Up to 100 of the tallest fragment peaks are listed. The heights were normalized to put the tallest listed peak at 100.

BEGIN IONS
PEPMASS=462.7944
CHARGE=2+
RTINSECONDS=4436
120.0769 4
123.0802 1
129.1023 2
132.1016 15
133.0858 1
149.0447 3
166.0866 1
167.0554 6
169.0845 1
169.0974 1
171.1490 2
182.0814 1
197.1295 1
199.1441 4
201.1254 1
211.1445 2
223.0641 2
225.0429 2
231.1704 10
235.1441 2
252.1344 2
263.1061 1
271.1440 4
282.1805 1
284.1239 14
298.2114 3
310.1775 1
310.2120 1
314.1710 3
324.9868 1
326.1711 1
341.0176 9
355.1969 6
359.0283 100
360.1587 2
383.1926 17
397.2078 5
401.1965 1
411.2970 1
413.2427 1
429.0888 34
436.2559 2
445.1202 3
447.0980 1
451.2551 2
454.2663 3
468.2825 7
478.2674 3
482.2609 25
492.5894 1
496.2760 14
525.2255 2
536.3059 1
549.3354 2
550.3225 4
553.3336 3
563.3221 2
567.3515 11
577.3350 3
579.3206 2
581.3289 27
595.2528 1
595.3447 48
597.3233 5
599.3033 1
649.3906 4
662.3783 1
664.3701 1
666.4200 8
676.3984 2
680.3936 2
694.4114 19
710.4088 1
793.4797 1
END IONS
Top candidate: LPADVVVVL
Probability correct: 0.99
Chemical formula: C44H77N9O12
Calculated mass: 923.5692 Da
Error: +5.5 ppm
Backbone bonds with an ion: 7 of 8
Organism: Homo sapiens
Order taken from the database: L1-P2
Peak annotations:
595.3447: b6
581.3289: internal PADVVV
482.2609: internal PADVV
694.4114: b7
383.1926: internal PADV
132.1016: y1
496.2760: b5
284.1239: internal PAD
567.3515: a6
231.1704: y2
666.4200: a7
468.2825: a5
397.2078: b4
478.2674: b5-H2O
298.2114: internal VVV
577.3350: b6-H2O
314.1710: internal DVV
676.3984: b7-H2O
211.1445: b2
282.1805: b3
793.4797: b8
411.2970: y4-H2O

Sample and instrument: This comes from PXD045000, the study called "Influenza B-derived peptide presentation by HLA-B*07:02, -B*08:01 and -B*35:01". The biological source of the sample is Homo sapiens. The sample: strain: C1R.B*35:01; material: B-lymphoblastoid cells; genotype: transfected with HLA-B*35:01; treatment: uninfected; extract: HLA class I peptides immunopurified with W6/32 antibody; fraction: pool 2. Measurement was carried out with no protease digestion. Acquired on Q Exactive.